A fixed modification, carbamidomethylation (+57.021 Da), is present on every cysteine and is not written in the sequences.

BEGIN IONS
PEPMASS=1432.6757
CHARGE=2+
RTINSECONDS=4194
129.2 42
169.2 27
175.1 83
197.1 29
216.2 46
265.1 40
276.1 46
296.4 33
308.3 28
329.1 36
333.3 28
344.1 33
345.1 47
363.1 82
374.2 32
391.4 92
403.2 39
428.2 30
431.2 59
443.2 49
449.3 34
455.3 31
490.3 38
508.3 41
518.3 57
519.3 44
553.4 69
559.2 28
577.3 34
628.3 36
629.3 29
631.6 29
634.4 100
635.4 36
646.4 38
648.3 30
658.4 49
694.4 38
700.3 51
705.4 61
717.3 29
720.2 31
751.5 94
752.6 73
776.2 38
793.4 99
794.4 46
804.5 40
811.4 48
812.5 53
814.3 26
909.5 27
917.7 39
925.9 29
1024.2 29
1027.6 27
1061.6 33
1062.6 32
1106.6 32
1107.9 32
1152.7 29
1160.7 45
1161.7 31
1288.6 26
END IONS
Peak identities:
- 175.1: y1 +R
- 490.3: y4 +VSE
- 577.3: y5 +S
- 634.4: y6 +G
- 705.4: y7 +A
- 804.5: y8 +V
- 1061.6: y11 +AGE
- 751.5: y15++
- 1027.6: y21++
- 449.3: b4
- 811.4: b7 +SQM[Oxidation]
- 1106.6: b10 +PVV
- 431.2: b4-H2O
- 793.4: b7-H2O
- 265.1: a2
- 508.3: a5
- 635.4: y6 isotope
- 794.4: b7-H2O isotope
Possible identities:
* EYGVSQM[Oxidation]PVVGAEPPVM[Oxidation]AGEVAGSVSER	90%
Modifications: oxidation on M7 and oxidation on M17; Theoretical neutral mass: 2863.3368 Da; Intensity explained: 34%; From protein: Cystathionine beta-synthase (MSMEG_5270, A0R2X8); Protein's organism: Mycolicibacterium smegmatis; Measured neutral mass: 2863.337 Da; Order taken from the database: E1-V4, S5-M7, P8-V10, G11-E13, P14-M17, A18-E20, V25-E27

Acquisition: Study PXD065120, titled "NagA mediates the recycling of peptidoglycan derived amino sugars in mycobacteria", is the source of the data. Organism of origin: Mycolicibacterium smegmatis. Protease used: trypsin. The experiment used Orbitrap Fusion as its mass spectrometer. Fragment tolerance: 0.5 m/z.